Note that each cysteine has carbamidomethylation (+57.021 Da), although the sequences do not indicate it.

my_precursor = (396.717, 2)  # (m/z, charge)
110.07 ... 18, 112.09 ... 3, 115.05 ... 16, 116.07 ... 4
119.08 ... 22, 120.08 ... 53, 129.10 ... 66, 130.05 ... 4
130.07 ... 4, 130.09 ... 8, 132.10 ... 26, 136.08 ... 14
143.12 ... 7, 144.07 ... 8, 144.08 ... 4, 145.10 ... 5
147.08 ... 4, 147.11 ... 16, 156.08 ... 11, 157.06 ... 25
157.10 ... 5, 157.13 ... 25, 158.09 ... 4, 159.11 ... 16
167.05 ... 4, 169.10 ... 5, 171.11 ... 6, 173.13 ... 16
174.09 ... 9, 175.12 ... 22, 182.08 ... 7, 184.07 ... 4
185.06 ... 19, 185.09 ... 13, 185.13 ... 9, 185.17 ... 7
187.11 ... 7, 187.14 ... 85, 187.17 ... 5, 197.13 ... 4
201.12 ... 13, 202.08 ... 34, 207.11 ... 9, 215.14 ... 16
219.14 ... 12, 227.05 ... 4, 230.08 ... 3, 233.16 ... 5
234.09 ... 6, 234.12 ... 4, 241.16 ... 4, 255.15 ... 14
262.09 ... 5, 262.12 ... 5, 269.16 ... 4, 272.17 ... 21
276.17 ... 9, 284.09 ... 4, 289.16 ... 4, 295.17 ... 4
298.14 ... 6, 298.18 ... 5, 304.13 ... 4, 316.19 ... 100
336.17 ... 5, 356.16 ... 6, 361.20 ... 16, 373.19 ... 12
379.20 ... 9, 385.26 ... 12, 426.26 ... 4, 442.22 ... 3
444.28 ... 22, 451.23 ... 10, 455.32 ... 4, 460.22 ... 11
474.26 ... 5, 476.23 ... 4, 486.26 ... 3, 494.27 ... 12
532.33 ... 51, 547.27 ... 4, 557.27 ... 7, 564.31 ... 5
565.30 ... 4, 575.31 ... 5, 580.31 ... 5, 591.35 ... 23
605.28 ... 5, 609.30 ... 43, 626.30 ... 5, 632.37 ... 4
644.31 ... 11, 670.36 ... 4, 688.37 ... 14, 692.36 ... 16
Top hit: SNFKPSL
Assignment confidence: almost certain, 98%
PTMs: none
Peak identities: 132.10 [y1]; 219.14 [y2]; 316.19 [y3]; 444.28 [y4]; 591.35 [y5]; 202.08 [b2]; 201.12 [y2-H2O]; 298.18 [y3-H2O]; 688.37 [y6-NH3]; 184.07 [b2-H2O]; 185.06 [b2-NH3]; 460.22 [b4-NH3]; 557.27 [b5-NH3]; 644.31 [b6-NH3]; 174.09 [a2]; 120.08 [immonium F]

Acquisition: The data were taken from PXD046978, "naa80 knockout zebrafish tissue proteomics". Species: Danio rerio. Conditions of this sample: material: gut; genotype: wild type. The digest was prepared with trypsin. These are HCD spectra acquired on Orbitrap Exploris 480.